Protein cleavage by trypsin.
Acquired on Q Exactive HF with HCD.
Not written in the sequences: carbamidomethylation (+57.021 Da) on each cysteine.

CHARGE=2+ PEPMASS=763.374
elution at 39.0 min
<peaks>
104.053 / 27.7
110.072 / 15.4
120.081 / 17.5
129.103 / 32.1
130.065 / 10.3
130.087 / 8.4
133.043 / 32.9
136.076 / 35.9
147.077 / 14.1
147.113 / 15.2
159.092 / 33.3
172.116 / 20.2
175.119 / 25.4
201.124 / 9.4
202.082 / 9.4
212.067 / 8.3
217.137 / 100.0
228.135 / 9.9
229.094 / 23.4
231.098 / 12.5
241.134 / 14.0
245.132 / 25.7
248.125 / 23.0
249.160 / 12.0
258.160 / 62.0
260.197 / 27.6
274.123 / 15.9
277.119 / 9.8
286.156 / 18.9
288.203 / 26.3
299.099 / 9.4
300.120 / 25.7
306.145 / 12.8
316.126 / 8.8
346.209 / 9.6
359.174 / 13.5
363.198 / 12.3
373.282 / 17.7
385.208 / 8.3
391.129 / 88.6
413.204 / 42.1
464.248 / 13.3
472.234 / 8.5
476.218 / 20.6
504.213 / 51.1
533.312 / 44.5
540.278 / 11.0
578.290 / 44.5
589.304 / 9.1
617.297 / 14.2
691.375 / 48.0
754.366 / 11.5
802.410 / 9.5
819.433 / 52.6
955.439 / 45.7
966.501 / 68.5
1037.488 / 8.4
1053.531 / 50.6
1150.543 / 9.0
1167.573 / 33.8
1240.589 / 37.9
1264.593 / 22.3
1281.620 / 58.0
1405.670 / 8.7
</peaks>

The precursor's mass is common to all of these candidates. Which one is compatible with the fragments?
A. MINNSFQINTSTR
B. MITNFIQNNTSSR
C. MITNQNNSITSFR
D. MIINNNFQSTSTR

Which one? A, MINNSFQINTSTR.

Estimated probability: 0.99
Assignments: 104.053 [imm. M] | 120.081 [imm. F] | 175.119 [y1] | 202.082 [NS internal] | 217.137 [a2] | 228.135 [IN internal] | 229.094 [NN internal] | 245.132 [b2] | 316.126 [NNS internal] | 359.174 [b3] | 363.198 [y3] | 464.248 [y4] | 578.290 [y5] | 691.375 [y6] | 754.366 [prec-H2O^2+] | 802.410 [y7-NH3] | 819.433 [y7] | 966.501 [y8] | 1053.531 [y9] | 1150.543 [y10-NH3] | 1167.573 [y10] | 1264.593 [y11-NH3] | 1281.620 [y11]